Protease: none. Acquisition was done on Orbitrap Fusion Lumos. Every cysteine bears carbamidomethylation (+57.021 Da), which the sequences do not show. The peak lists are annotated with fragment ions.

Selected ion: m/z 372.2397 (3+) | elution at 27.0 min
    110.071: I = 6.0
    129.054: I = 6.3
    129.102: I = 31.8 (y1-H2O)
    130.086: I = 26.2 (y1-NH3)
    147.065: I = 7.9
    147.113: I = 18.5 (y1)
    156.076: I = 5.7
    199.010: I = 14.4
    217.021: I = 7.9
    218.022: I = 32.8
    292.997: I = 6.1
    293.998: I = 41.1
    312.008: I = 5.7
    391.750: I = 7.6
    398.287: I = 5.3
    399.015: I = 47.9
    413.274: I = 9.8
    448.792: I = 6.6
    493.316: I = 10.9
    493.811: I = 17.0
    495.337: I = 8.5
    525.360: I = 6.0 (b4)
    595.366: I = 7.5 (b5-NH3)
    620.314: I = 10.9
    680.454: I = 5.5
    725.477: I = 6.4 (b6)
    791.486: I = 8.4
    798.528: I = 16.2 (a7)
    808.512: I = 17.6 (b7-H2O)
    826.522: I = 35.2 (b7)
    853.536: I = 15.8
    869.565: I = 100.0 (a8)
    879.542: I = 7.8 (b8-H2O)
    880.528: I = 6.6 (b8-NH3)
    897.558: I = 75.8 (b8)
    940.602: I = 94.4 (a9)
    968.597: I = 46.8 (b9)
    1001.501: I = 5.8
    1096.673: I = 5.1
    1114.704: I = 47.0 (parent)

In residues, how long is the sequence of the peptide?
10 residues long.

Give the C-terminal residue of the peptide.
K = lysine.

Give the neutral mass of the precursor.
Computed: 1113.697 Da. Method: (m/z − 1.00728) × 3.

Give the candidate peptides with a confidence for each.
1) RVIRSITAAK, confident

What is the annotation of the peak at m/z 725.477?
m/z 725.477 is assigned as b6, that is, the first 6 residues (RVIRSI), charge 1+.

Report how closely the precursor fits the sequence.
theoretical_mz=372.2400; error=-0.9 ppm.

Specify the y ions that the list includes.
y1.

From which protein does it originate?
Ribosome biogenesis protein BRX1 homolog (BRIX1, Q8TDN6), residues 267 to 276.